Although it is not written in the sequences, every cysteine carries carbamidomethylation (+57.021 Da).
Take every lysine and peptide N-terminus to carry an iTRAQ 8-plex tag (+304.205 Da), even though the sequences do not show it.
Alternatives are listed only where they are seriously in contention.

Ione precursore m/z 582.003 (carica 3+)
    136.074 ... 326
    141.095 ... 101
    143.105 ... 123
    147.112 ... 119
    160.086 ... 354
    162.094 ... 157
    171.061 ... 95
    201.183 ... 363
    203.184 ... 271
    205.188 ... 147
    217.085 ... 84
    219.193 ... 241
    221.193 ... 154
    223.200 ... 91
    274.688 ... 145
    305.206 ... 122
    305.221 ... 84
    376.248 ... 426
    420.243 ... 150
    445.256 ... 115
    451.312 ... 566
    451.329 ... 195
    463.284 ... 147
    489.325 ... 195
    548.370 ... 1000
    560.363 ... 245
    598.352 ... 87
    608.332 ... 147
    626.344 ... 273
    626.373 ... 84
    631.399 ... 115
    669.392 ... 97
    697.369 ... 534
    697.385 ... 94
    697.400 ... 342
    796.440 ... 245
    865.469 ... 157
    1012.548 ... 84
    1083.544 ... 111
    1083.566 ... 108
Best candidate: ASYAVSEAIPK
Certainty: near certain, 99%
Molecular formula: C65[13C]14H130N18[15N]2O23
Calculated monoisotopic mass: 1743.0028 Da
Source protein: Xaa-Pro aminopeptidase 1 (Xpnpep1, Q6P1B1)
Position in protein: 294-304
Protein's organism: Mus musculus
Residues whose order the peaks leave open: S6-A8
Explained peaks: 451.312: y1, 548.370: y2, 274.688: y2^2, 376.248: b1, 463.284: b2, 626.344: b3, 697.385: b4, 796.440: b5, 1083.566: b8, 608.332: b3-18, 865.469: b6-18, 598.352: a3, 136.074: imm. Y

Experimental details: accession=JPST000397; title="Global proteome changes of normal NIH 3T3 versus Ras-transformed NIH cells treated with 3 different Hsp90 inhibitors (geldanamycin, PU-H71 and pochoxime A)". The sample was obtained from Mus musculus. The sample: material: cultured fibroblast cells; time: 24 h treatment; medium: DMEM with 10% fetal bovine serum; mixed in run: normal NIH-3T3 and Ras-transformed NIH-3T3 cells treated with vehicle (DMSO), geldanamycin, PU-H71 or pochoxime A. Cleavage enzyme: trypsin. Instrument used: TripleTOF 5600.